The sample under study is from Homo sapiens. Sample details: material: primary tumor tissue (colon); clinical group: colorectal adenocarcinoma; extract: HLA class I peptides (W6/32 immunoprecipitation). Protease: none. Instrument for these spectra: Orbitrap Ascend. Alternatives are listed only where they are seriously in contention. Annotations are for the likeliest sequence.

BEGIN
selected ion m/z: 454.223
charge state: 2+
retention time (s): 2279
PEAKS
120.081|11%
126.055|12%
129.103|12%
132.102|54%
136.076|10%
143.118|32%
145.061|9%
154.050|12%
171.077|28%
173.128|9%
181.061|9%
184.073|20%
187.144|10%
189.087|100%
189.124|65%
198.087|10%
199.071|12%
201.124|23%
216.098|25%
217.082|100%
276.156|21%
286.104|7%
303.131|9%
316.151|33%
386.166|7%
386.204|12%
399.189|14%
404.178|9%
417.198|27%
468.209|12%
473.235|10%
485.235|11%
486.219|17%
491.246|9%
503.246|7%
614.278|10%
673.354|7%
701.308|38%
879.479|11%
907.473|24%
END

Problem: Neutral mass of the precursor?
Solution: Taking the proton mass 1.00728 off the m/z and then multiplying by 2 gives 906.431 Da.

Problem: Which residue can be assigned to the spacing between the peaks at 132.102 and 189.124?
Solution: The separation is 57.022, consistent with glycine (G) at residue mass 57.021.

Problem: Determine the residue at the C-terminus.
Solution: Leucine or isoleucine, L/I.

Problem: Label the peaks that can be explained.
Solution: {"189.087": "a2", "217.082": "b2", "189.124": "y2", "132.102": "y1", "701.308": "b7-H2O", "316.151": "b3", "417.198": "b4", "216.098": "int SQ", "201.124": "int VT", "276.156": "y3", "486.219": "b5-H2O", "399.189": "b4-H2O", "199.071": "b2-H2O", "386.204": "y4-H2O", "473.235": "y5-H2O", "614.278": "b6-H2O", "198.087": "int SQ-H2O", "491.246": "y5", "303.131": "int SQS", "404.178": "int TSQS", "173.128": "int VT-CO", "145.061": "int SG", "673.354": "y7-H2O"}

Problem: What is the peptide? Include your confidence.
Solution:
- SEVTSQSGL - 0.99

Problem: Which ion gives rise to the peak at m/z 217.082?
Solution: Ion b2 is the peak at m/z 217.082: the first 2 residues (SE), charge 1+.

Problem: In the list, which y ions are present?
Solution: y1, y2, y3 and y5.

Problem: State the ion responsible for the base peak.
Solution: The m/z 189.087 peak is a2, meaning the first 2 residues (SE), charge 1+, minus CO.